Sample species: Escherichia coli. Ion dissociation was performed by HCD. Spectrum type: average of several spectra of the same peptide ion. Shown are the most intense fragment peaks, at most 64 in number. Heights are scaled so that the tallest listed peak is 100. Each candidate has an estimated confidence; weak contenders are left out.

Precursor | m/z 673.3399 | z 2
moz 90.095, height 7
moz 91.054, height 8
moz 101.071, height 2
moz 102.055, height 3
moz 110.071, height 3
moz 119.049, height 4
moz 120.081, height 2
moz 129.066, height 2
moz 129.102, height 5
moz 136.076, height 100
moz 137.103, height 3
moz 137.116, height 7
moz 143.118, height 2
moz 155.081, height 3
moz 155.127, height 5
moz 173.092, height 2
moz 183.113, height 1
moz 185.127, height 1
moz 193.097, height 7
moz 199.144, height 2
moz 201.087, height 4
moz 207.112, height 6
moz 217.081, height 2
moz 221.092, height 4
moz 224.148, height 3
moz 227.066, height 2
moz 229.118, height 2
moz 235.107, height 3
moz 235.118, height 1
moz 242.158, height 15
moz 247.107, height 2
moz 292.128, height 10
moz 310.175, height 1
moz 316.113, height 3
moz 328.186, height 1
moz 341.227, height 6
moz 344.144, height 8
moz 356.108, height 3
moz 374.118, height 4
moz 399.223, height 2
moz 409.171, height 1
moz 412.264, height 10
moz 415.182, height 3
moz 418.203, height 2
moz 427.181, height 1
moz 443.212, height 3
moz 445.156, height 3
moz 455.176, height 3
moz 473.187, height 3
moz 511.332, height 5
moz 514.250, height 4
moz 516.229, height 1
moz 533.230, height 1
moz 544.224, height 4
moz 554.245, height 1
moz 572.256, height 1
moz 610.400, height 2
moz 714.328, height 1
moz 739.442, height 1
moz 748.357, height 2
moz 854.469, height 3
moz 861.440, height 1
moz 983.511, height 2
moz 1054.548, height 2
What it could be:
#1 AGYAEDEVVAVSK[Label:13C(6)15N(2)] - 99%
Mods: a heavy SILAC label on K13; Molecular formula: C52[13C]6H92N12[15N]2O22; Explained intensity: 77%; Backbone bonds with an ion: 11 of 12; Source protein: Autonomous glycyl radical cofactor (grcA, P68066); Location: 36-48; Species: Escherichia coli; Order not shown by the fragments: A1-G2
Annotation: a2 101.07, imm(E) 102.06, b2 129.07, imm(Y) 136.08, y1-H2O 137.12, y1 155.13, internal-AE-CO 173.09, internal-GY-CO 193.10, internal-VV 199.14, internal-AE 201.09, internal-YA-CO 207.11, internal-GY 221.09, y2-H2O 224.15, internal-EV 229.12, internal-YA 235.11, y2 242.16, b3 292.13, internal-EVV-H2O 310.18, internal-AED 316.11, internal-EVV 328.19, y3 341.23, internal-DEV 344.14, internal-EDE-H2O 356.11, internal-EDE 374.12, internal-EVVA 399.22, y4 412.26, internal-DEVV 443.21, internal-AEDE 445.16, internal-EDEV 473.19, y5 511.33, y6 610.40, y7 739.44, y8 854.47, y9 983.51, y10 1054.55